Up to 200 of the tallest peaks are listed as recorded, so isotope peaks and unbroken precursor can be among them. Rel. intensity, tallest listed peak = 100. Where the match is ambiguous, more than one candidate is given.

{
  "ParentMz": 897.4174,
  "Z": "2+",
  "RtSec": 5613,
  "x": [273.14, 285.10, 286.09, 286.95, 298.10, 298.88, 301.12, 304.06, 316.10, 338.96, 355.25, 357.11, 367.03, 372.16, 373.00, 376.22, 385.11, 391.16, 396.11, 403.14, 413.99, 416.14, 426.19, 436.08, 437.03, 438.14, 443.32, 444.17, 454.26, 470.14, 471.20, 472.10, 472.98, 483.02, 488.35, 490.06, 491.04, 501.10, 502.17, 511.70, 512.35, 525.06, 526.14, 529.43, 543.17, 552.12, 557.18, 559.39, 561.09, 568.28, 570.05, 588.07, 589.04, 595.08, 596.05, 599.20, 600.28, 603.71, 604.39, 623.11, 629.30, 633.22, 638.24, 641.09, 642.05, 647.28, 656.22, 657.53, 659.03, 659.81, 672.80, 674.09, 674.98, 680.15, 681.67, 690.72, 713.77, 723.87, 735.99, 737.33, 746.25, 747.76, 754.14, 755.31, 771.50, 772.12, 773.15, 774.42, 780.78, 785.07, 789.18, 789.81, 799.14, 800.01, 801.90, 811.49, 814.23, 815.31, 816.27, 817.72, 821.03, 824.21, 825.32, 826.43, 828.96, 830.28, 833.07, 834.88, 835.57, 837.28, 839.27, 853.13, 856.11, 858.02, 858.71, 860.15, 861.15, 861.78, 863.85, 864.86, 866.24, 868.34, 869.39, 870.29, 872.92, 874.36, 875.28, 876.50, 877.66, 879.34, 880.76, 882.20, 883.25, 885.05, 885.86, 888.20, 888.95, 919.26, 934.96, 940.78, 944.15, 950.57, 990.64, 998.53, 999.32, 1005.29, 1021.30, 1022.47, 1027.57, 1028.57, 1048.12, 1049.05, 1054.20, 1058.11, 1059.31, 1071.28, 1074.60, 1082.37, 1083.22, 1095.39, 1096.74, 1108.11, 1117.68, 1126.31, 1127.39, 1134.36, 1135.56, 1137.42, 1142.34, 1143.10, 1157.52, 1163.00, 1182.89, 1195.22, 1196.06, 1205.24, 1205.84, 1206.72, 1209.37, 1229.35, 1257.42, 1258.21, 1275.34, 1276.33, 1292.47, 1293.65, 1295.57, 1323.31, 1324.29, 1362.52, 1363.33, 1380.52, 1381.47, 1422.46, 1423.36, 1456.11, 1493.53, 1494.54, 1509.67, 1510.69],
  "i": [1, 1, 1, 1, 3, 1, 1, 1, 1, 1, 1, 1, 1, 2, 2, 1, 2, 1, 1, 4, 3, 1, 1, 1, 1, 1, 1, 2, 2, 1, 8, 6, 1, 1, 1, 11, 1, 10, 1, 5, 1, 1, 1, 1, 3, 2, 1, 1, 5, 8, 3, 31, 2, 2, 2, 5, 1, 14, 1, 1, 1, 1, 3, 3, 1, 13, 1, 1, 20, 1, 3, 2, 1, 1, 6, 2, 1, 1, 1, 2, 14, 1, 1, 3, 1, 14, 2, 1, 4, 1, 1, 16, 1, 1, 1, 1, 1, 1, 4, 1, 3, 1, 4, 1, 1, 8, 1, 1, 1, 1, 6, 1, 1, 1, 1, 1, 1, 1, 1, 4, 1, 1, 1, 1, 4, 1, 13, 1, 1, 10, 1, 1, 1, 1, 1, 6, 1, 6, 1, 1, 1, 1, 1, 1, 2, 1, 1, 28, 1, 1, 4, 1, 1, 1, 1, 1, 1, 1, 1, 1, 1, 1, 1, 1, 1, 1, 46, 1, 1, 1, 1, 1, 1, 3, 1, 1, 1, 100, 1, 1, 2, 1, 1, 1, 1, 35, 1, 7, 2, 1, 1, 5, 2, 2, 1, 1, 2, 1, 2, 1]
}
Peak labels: y3 +ES[+79.9663]V 413.99; y4 +S 501.10; y5 +S 588.07; y6 +A 659.03; y7 +L 772.12; y8 +F 919.26; y10 +M[+15.9949]E 1195.22; y11 +Q 1323.31; y12 +V 1422.46; y13 +A 1493.53; b2 +[+229.1629]-AA 372.16; b3 +V 471.20; b4 +Q 599.20; b5 +M[+15.9949] 746.25; b6 +E 875.28; b7 +F 1022.47; b8 +L 1135.56; b9 +A 1206.72; b10 +S 1293.65; b11 +S 1380.52; b12 +E 1509.67; y4-H3PO4 403.14; y5-H3PO4 490.06; y5-H2O 570.05; y6-H3PO4 561.09; y6-H2O 641.09; y5-H3PO4 isotope 491.04; y4 isotope 502.17; y5 isotope 589.04; b4 isotope 600.28; y6-H2O isotope 642.05; y7 isotope 773.15; y10 isotope 1196.06; y11 isotope 1324.29; b11 isotope 1381.47; y12 isotope 1423.36; y13 isotope 1494.54; b12 isotope 1510.69
ID: [+229.1629]-AAVQM[+15.9949]EFLASSES[+79.9663]V, 0.99
Mods: a TMT 6/10/11-plex tag on the N-terminus, oxidation on M5 and phosphorylation on S13; Formula: C71[13C]4H122N16[15N]O29PS; Calculated monoisotopic mass: 1792.8157 Da; Matched intensity: 62%; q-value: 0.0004; Protein match: Solute carrier family 2, facilitated glucose transporter member 2 (Slc2a2, P14246); Protein positions: 510-523; Taxon: Mus musculus; Observed mass: 1792.820 Da; Order not shown by the fragments: S13-V14

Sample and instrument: Sample origin: Mus musculus. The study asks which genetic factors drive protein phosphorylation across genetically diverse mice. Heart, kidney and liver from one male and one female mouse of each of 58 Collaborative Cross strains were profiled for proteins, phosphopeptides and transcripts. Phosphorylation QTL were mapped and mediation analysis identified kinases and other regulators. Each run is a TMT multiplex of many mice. Urea lysis, reduction/alkylation, Lys-C/trypsin digestion, TMT16plex (heart, kidney) or TMT11plex (liver) labelling with pooled reference channel, Fe-NTA phosphopeptide enrichment; nanoLC on Orbitrap Eclipse/Lumos, SPS-MS3, FAIMS. Experimental condition: strain: Collaborative Cross strains (mixed in multiplex); material: liver; treatment: fasted 6 hours; extract: Fe-NTA phosphopeptide enrichment; multiplexed samples: male and female mice of 58 Collaborative Cross strains plus pooled reference. The protease here was trypsin. Fragmentation method: CID. Fragment tolerance: 0.5 m/z.